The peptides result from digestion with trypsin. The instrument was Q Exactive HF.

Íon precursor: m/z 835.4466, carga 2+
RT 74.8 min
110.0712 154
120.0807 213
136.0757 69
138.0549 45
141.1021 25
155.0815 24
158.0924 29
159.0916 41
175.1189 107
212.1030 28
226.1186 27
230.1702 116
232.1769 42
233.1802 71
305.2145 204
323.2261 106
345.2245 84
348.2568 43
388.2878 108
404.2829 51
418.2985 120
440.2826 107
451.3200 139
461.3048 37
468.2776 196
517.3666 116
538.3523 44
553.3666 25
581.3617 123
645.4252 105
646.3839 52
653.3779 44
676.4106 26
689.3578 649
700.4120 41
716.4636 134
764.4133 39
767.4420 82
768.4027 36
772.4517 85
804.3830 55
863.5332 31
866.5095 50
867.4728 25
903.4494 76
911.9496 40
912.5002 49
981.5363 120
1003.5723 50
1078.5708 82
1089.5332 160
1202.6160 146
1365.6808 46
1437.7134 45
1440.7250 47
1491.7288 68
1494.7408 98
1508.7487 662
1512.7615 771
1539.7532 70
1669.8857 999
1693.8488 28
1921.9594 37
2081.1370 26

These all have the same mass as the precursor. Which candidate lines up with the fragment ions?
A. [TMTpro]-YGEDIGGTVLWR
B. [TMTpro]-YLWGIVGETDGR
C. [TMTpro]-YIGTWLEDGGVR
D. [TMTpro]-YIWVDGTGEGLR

Best fit: D

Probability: 99%
Interpreted peaks: {"1669.8857": "p+", "689.3578": "y7+", "305.2145": "whole tag", "468.2776": "b1+", "1089.5332": "y10+", "1202.6160": "y11+", "581.3617": "b2+", "981.5363": "b5+", "440.2826": "a1+", "175.1189": "y1+", "345.2245": "y3+", "767.4420": "b3+", "903.4494": "y9+", "136.0757": "Imm-Y", "804.3830": "y8+", "866.5095": "b4+", "159.0916": "Imm-W", "158.0924": "y1-NH3+", "553.3666": "a2+"}